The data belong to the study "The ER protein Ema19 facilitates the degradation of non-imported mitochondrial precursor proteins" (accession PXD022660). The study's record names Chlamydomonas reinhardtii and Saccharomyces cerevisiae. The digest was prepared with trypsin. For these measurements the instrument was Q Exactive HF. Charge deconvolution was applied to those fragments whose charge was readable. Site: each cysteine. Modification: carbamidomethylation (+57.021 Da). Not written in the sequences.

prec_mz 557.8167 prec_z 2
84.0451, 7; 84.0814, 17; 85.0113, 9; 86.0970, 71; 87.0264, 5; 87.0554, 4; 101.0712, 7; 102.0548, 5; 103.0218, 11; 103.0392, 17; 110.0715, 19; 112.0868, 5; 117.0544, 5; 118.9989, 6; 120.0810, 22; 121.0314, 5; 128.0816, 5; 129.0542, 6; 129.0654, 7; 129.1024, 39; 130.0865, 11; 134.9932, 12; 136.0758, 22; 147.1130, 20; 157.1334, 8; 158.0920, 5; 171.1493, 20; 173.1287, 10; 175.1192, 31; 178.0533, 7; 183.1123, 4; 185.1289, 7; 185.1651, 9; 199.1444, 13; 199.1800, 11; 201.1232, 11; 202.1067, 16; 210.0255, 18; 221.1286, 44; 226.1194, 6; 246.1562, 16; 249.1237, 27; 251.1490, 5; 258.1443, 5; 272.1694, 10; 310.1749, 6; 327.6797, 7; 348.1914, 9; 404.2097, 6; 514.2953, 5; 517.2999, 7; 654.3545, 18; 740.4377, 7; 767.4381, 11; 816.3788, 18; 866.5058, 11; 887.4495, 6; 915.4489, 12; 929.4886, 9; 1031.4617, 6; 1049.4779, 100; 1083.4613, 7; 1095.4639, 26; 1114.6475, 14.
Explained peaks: 84.0451 Imm-E-H2O, 84.0814 Imm-K-NH3, 86.0970 Imm-L/I, 101.0712 Imm-Q, 102.0548 Imm-E, 110.0715 Imm-H, 120.0810 Imm-F, 129.1024 y1-H2O, 130.0865 y1-NH3, 147.1130 y1, 221.1286 a2, 249.1237 b2, 258.1443 y2-H2O, 327.6797 y5^2, 348.1914 b3, 404.2097 y3, 517.2999 y4, 654.3545 y5, 767.4381 y6, 866.5058 y7
Plausible peptides:
#1 TFVIHIQEK (confidence 99%)
Elemental formula: C52H83N13O14
Precursor error: +0.5 ppm
Backbone bonds with an ion: 6 of 8
Species: Saccharomyces cerevisiae